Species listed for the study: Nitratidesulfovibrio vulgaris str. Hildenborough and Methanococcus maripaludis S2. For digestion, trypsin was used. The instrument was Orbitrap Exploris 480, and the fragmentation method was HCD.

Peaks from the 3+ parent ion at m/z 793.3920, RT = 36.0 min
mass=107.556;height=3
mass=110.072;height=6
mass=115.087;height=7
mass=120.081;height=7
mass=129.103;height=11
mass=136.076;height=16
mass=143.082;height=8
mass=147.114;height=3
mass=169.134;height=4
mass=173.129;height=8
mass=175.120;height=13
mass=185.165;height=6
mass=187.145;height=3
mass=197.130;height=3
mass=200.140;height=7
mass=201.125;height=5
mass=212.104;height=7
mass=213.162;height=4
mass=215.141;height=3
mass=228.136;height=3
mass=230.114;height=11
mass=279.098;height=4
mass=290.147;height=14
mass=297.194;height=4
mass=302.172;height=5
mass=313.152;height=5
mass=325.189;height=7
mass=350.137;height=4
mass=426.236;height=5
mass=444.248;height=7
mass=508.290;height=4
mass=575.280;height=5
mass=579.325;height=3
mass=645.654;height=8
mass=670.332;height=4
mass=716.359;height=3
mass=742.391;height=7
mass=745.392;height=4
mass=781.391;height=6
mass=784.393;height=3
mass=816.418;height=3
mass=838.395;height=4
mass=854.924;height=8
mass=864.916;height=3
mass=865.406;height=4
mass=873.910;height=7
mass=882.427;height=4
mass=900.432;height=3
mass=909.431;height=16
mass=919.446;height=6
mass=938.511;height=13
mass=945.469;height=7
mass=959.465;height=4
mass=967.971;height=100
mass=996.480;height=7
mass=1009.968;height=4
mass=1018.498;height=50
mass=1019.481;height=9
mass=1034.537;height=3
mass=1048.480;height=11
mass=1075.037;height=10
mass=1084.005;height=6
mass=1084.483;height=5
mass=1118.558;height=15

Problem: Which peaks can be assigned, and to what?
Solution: 175.120: y(1), 290.147: y(2), 575.280: y(5), 745.392: y(7), 816.418: y(8), 945.469: y(9), 781.391: y(14)++, 854.924: y(15)++, 919.446: y(16)++, 967.971: y(17)++, 1018.498: y(18)++, 1075.037: y(19)++, 1118.558: y(20)++, 143.082: b(2), 230.114: b(3), 444.248: b(5), 959.465: y(17)-NH3++, 212.104: b(3)-H2O, 325.189: b(4)-H2O, 426.236: b(5)-H2O, 115.087: a(2), 173.129: int SI-CO, 187.145: int IT-CO, 197.130: int IT-H2O, 201.125: int SI, 215.141: int IT, 302.172: int SIT, 120.081: immonium F

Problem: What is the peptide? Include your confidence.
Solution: AASITPEFMTRLDEAGIAVDDR
Probability: 90%

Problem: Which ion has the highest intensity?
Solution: That peak, m/z 967.971, is y(17)++: the last 17 residues (PEFMTRLDEAGIAVDDR), charge 2+.

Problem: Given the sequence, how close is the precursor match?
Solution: We calculate m/z 793.3934, so the error is -1.8 ppm.